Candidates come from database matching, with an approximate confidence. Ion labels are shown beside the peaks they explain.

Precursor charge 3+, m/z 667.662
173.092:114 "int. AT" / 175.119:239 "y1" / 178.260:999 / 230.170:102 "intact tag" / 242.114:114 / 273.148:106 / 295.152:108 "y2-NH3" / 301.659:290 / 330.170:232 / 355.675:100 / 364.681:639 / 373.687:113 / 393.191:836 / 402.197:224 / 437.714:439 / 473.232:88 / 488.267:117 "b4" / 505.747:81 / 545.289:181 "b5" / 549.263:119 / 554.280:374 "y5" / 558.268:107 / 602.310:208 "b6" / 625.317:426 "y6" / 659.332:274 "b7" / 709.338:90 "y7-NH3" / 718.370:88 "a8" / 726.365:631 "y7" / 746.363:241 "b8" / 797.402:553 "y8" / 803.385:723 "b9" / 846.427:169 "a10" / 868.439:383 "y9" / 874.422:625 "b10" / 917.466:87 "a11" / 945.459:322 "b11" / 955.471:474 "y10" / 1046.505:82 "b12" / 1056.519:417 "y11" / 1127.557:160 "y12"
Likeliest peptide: [+229.1629]-SGGGGGGSGAATSAATAGGQHR (near certain)
PTMs: a TMT 6/10/11-plex tag on the N-terminus; Theoretical neutral mass: 1999.9623 Da; Backbone bonds with an ion: 15 of 21; Organism: Cricetulus griseus; Precursor neutral mass: 1999.964 Da; Order not fixed by the main ion series: S1-G4, G18-H21

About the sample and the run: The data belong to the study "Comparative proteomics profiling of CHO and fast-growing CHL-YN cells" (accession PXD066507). Sample from Cricetulus griseus. Sample conditions: tmt channels: CHO-K1-IgG cells, CHL-YN-IgG cells, lung tissue (triplicates); fraction: 23. Proteins were subjected to digestion with trypsin. Instrument: Orbitrap Fusion Lumos (fragmentation by HCD).